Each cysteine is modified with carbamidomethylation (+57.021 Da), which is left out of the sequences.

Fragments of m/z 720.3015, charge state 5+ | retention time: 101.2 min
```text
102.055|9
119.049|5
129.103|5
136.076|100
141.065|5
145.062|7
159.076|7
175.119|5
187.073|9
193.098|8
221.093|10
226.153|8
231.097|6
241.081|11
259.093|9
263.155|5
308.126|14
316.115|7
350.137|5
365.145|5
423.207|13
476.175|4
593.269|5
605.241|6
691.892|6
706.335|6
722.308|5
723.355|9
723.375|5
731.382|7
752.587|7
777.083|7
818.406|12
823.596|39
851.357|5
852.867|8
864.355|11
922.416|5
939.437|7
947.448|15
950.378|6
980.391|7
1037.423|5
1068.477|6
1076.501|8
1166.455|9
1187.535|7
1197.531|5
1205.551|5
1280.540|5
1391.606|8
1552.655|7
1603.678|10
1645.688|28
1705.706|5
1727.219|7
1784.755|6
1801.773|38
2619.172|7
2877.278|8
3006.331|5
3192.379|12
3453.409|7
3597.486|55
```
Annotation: 175.12 (y1 +R), 263.16 (y4(2+) +GHR), 1037.42 (y8), 1166.46 (y9 +E), 950.38 (y15(2+)), 1552.66 (y25(2+)), 1645.69 (y27(2+) +GE), 3453.41 (y28 +Y), 1727.22 (y28(2+)), 145.06 (b2 +SG), 308.13 (b3 +Y), 365.15 (b4 +G), 939.44 (y8-H3PO4), 1068.48 (y9-H3PO4), 1197.53 (y10-H3PO4), 1603.68 (y13-H3PO4), 852.87 (y14-H3PO4(2+)), 1801.77 (y15-H3PO4), 2619.17 (y22-H3PO4), 2877.28 (y24-H3PO4), 3006.33 (y25-H3PO4), 3192.38 (y27-H3PO4), 476.18 (b5-H2O), 3597.49 (precursor), 159.08 (internal GE-CO), 187.07 (internal GE), 193.10 (internal GY-CO), 221.09 (internal GY), 231.10 (internal EE-CO), 241.08 (internal EE-H2O), 259.09 (internal EE), 316.12 (internal GEE), 350.14 (internal YGE), 102.06 (imm E), 136.08 (imm Y)
Sequence: SGYGEEEESGYREPKPTYNEEES(+79.97)EESGHRR
Chance of being right: 0.80
Competing matches: SGYGEEEESGYREPKPTYNEEESEES(+79.97)GHRR 0.10
The site of the modification is ambiguous.

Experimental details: Sample details: organism: Physcomitrella patens. The proteins were cleaved with trypsin. Run on TripleTOF 5600.